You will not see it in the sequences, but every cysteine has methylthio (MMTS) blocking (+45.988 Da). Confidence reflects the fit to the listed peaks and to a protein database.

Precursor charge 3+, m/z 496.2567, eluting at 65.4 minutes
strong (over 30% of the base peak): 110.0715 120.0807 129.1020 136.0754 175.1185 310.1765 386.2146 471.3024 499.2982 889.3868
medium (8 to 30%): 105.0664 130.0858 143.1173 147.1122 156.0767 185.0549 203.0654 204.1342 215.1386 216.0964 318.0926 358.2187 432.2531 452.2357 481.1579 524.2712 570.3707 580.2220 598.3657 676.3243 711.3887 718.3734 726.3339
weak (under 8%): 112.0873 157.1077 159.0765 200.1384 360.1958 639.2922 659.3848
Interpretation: RTQIVYSDDVYK
Confidence: confident
PTMs: none
Elemental formula: C66H103N17O22
Monoisotopic mass: 1485.7464 Da
Mass error: +1.3 ppm
Matched intensity: 69%
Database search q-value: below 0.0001
Measured neutral mass: 1485.748 Da
Order not fixed by the main ion series: R1-Q3, D9-V10
Peak identities:
ion	m/z
y1	147.1122
y2	310.1765
y4	524.2712
y5	639.2922
y6	726.3339
y7	889.3868
b3	386.2146
b4	499.2982
b5	598.3657
y1-H2O	129.1020
y1-NH3	130.0858
a3	358.2187
a4	471.3024
a5	570.3707
SD-H2O internal	185.0549
SD internal	203.0654
SDD internal	318.0926
YSDD internal	481.1579
immonium R-NH3	112.0873
immonium Y	136.0754

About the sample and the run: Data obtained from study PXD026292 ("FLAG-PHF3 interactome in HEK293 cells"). Species: Homo sapiens. Sample conditions: strain: HEK293T; material: cells (anti-FLAG immunoprecipitate); treatment: empty vector control; time: 48 h after transfection; extract: glycine eluate, trypsin digest. The protease used was trypsin. Acquired on Q Exactive with HCD.